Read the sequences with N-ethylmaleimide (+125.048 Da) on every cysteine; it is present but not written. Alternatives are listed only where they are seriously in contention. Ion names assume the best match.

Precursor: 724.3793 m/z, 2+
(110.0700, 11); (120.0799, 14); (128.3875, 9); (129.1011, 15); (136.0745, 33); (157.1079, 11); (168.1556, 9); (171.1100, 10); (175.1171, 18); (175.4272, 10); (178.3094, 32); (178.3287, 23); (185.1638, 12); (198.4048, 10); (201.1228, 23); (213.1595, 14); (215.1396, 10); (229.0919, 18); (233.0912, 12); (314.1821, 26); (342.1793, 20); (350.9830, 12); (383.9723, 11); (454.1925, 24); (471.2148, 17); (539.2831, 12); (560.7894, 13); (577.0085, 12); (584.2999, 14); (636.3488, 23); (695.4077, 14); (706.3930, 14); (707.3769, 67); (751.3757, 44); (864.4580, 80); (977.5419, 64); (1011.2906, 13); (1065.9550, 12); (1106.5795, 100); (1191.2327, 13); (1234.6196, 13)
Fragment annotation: 136.0745 is immonium Y; 157.1079 is y1-H2O; 175.1171 is y1; 229.0919 is b3; 314.1821 is a4; 342.1793 is b4; 454.1925 is b5-NH3; 471.2148 is b5; 584.2999 is b6; 636.3488 is y5; 751.3757 is y6; 864.4580 is y7; 977.5419 is y8; 1106.5795 is y9
Peptide matches:
#1 GGNIEILDYNLAR [near certain]
Mods: none | Monoisotopic mass: 1446.7467 Da | Intensity explained: 54% | Cleavages seen: 7 of 12 | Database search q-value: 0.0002 | Order not fixed by the main ion series: G1-N3, Y9-A12

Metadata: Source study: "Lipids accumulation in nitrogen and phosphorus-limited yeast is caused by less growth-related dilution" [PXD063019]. The study's record names Yarrowia lipolytica and Rhodotorula toruloides. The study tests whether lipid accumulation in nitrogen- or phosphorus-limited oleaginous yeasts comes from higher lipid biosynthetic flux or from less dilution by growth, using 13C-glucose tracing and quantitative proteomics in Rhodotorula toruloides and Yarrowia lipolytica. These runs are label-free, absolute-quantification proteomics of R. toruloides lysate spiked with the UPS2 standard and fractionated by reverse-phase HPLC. Sample conditions: strain: IFO0880; material: cells; method: label-free data-dependent acquisition, Orbitrap Fusion Lumos. Proteins were proteolysed with trypsin. The spectra were recorded with HCD fragmentation.